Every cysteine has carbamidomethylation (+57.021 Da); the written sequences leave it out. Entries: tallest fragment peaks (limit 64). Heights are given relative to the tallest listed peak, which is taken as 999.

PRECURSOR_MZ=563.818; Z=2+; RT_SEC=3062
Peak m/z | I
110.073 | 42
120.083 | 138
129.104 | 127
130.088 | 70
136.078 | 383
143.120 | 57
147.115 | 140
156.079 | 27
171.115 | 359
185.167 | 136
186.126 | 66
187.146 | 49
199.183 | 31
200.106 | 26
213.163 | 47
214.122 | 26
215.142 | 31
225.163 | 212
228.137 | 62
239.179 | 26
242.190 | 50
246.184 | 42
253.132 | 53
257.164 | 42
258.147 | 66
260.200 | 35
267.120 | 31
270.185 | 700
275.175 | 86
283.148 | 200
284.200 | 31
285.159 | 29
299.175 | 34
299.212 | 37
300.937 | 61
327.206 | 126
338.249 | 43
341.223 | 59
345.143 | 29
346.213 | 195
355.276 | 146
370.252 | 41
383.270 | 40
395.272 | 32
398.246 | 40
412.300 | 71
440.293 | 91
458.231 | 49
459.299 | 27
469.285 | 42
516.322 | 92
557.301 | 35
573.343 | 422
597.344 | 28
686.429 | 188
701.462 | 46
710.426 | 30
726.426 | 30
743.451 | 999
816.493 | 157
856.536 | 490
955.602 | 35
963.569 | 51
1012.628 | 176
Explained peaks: 120.083 [immonium F] | 129.104 [y1-H2O] | 130.088 [y1-NH3] | 136.078 [immonium Y] | 147.115 [y1] | 242.190 [y2-H2O] | 260.200 [y2] | 283.148 [a2] | 701.462 [y6] | 816.493 [y7] | 963.569 [y8]
Best candidate: YFDTQLVLK
Match probability: 99%
Modified residues: none | Molecular formula: C54H83N11O15 | Share of listed intensity explained: 19% | Backbone bonds with an ion: 5 of 8 | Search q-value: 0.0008 | Measured neutral mass: 1125.621 Da | Order taken from the database: T4-V7
Another precursor seems to contribute: IGVIGLGGIAQK/2 at m/z 563.36, with 171.115 [b2] | 270.185 [b3] | 275.175 [y2] | 346.213 [y3] | 383.270 [b4] | 440.293 [b5] | 459.299 [y4] | 516.322 [y5] | 573.343 [y6] | 686.429 [y7] | 743.451 [y8] | 856.536 [y9] | 955.602 [y10] | 1012.628 [y11]

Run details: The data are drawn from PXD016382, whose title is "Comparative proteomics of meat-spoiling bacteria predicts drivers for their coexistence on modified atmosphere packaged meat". Sample details: material: bacterial cells; medium: meat simulation medium; time: exponential growth phase. Protease for the digest: trypsin. Run on Q Exactive HF-X, fragmented with HCD.